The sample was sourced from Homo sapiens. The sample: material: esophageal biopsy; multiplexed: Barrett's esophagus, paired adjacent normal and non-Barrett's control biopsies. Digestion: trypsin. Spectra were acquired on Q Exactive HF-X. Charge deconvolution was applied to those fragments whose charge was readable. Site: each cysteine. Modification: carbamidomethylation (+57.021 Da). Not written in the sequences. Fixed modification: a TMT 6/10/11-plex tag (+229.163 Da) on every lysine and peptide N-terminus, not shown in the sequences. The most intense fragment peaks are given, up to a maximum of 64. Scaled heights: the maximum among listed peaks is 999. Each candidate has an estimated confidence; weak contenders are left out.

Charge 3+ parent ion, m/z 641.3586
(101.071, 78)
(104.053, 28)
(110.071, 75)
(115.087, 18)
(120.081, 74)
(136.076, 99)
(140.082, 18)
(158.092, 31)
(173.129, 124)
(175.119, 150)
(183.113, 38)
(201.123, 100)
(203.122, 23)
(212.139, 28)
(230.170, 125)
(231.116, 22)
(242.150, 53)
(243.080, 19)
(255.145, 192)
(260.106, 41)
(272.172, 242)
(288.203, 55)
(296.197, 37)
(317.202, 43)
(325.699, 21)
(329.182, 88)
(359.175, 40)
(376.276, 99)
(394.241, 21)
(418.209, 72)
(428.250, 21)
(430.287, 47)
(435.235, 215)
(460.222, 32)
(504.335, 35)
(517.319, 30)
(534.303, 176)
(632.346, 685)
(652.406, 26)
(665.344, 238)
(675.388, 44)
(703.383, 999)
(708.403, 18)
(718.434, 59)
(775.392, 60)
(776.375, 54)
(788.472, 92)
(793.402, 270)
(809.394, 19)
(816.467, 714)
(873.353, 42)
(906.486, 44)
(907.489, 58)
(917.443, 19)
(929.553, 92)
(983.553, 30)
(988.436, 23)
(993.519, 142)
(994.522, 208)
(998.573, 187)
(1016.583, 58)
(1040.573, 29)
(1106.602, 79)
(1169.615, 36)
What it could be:
- SLSDALISLQMVYPR (prob. 99%)
Elemental formula: C83[13C]4H145N20[15N]O25S
Mass error: -0.3 ppm
Intensity explained: 83%
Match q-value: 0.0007
From protein: Nck-associated protein 1 (NCKAP1, Q9Y2A7)
Taxon: Homo sapiens
Stretches of unproven order: none
What each peak is:
- 101.071: Q immonium
- 104.053: M immonium
- 136.076: Y immonium
- 158.092: y1-17
- 173.129: int. LS-28
- 175.119: y1
- 183.113: int. LS-18
- 201.123: int. LS
- 203.122: int. MV-28
- 230.170: intact tag
- 231.116: int. MV
- 242.150: int. LQ
- 255.145: y2-17
- 260.106: int. QM
- 272.172: y2
- 317.202: b1
- 329.182: int. SLQ
- 359.175: int. QMV
- 418.209: y3-17
- 430.287: b2
- 435.235: y3
- 460.222: int. SLQM
- 517.319: b3
- 534.303: y4
- 632.346: b4
- 665.344: y5
- 675.388: a5
- 703.383: b5
- 776.375: y6-17
- 788.472: a6
- 793.402: y6
- 816.467: b6
- 906.486: y7
- 929.553: b7
- 993.519: y8
- 998.573: b8-18
- 1016.583: b8
- 1106.602: y9